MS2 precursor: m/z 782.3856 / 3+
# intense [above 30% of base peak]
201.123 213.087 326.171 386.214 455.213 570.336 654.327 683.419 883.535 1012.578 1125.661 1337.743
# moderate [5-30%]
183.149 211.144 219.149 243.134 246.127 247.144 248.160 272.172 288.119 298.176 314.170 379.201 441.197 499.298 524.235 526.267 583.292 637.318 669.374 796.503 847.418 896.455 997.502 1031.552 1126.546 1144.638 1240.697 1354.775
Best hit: VFSEALEAVC(+57.02)IETIEAGFMTK, probability 0.99
Mods: carbamidomethylation on C10
Chemical formula: C104H165N23O34S2
Mass error: +0.8 ppm
Peak assignments: 219.149 a2; 247.144 b2; 248.160 y2; 379.201 y3; 526.267 y4; 583.292 y5; 654.327 y6; 847.418 b8; 896.455 y8; 997.502 y9; 1126.546 y10

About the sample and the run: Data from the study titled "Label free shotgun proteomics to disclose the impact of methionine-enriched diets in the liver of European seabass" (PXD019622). The origin of the sample is Dicentrarchus labrax. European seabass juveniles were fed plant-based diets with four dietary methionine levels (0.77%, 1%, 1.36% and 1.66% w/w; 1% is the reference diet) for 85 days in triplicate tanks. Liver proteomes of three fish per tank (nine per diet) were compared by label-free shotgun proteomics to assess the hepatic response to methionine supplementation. The sample: material: liver; time: 85 days of feeding. Proteolysis: trypsin. Acquired on Q Exactive.